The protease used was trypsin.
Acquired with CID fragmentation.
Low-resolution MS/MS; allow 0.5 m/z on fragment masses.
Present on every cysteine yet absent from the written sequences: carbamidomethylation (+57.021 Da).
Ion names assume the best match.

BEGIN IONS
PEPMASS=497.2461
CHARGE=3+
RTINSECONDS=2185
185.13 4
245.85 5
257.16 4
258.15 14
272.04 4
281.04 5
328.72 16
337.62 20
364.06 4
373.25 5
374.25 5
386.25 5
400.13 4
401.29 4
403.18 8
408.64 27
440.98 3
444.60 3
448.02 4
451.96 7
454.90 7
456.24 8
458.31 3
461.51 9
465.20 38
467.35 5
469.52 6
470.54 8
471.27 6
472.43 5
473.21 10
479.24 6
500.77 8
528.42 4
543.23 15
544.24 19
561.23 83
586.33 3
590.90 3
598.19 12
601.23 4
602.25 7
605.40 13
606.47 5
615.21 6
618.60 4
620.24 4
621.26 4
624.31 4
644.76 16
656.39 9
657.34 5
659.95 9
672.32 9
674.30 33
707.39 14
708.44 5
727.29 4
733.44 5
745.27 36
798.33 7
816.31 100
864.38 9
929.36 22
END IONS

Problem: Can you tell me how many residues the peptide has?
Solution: 13 amino acid residues.

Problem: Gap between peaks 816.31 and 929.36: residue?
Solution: The gap amounts to 113.05; the matching residue is leucine or isoleucine (L/I) at residue mass 113.08.

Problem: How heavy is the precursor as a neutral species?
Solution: Take the m/z, subtract 1.00728, multiply what remains by 3, and you get 1488.716 Da.

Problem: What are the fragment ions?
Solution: 258.15 y2-NH3, 328.72 y6-H2O^2+, 337.62 y6^2+, 403.18 y3, 408.64 b7^2+, 456.24 b8-H2O^2+, 465.20 b8^2+, 473.21 y4-NH3, 500.77 b9^2+, 543.23 y5-H2O, 544.24 b10^2+ or y5-NH3, 561.23 y5, 598.19 b5, 672.32 b12^2+, 674.30 y6, 745.27 b6 or y7, 798.33 b7-H2O, 816.31 b7, 929.36 b8

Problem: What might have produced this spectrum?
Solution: (pyro)-QKQDDFALASQQK - almost certain, 99%

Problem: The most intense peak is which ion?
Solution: The ion observed at m/z 816.31 is b7. It represents the first 7 residues (QKQDDFA), charge 1+.

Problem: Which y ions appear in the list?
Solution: y3, y5 and y6.